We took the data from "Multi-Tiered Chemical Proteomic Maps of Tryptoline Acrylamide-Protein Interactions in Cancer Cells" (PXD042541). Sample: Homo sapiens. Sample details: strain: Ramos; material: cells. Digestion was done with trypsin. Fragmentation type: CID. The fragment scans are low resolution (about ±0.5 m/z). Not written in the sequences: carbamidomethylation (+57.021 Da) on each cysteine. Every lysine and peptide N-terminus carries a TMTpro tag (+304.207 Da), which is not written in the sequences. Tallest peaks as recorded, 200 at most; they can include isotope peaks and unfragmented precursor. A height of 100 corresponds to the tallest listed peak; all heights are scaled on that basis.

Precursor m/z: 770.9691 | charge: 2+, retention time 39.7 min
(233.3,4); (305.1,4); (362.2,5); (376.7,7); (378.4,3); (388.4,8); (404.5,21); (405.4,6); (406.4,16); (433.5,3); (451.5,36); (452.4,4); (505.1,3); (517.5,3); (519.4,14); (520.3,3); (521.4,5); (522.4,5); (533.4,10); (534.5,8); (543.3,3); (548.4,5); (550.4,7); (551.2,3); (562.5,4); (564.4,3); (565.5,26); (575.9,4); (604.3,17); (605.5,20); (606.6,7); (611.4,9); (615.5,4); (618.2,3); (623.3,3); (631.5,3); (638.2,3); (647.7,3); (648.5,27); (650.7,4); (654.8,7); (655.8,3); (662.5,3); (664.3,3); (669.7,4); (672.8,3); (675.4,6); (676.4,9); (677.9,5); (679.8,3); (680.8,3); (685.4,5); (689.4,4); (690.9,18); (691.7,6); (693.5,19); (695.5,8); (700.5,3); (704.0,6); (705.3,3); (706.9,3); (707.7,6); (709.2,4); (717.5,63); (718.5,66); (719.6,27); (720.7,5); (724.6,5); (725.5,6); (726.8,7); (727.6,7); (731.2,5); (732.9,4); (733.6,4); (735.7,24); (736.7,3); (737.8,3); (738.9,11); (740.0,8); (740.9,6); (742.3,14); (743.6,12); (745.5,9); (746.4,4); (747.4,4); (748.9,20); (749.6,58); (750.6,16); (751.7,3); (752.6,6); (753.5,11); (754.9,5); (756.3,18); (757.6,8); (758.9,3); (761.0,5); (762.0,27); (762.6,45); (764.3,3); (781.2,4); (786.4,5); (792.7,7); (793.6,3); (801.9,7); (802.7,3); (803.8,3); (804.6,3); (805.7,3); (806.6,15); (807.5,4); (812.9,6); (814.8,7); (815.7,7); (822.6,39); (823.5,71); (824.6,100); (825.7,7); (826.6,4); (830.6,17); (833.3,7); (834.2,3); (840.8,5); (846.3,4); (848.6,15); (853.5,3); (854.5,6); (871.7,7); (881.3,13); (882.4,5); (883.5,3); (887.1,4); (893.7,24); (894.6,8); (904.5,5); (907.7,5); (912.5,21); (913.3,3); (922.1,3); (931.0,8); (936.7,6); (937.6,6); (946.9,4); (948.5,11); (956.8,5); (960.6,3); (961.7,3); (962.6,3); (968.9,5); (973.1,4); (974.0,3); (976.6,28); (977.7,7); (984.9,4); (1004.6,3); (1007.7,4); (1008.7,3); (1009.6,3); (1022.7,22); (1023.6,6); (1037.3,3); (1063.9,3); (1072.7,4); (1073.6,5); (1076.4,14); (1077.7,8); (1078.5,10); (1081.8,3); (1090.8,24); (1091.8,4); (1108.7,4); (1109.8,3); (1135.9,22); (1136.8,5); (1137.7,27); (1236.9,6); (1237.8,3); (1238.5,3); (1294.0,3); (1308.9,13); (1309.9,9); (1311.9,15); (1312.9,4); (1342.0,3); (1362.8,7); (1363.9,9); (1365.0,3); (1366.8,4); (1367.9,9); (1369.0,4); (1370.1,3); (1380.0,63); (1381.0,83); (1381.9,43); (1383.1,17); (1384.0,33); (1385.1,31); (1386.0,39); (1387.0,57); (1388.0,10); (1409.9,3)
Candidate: TIESLQNK, probability 0.99
Molecular formula: C55[13C]14H119N13[15N]4O21 | Share of listed intensity explained: 21% | Backbone bonds with an ion: 7 of 7 | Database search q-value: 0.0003 | Order not fixed by the main ion series: none
Assigned peaks: a1 = 378.4, b1 = 406.4, y1 = 451.5, y1 13C = 452.4, b2 = 519.4, b2 13C = 520.3, y2 = 565.5, b3 = 648.5, y3-NH3 = 676.4, y3 = 693.5, b4-H2O = 717.5, parent-H2O(2+) = 762.0, y4 = 806.6, y4 13C = 807.5, b5-H2O = 830.6, b5 = 848.6, y5 = 893.7, y5 13C = 894.6, b6 = 976.6, b6 13C = 977.7, y6 = 1022.7, y6 13C = 1023.6, b7-H2O = 1072.7, b7 = 1090.8, b7 13C = 1091.8, y7 = 1135.9, y7 13C = 1136.8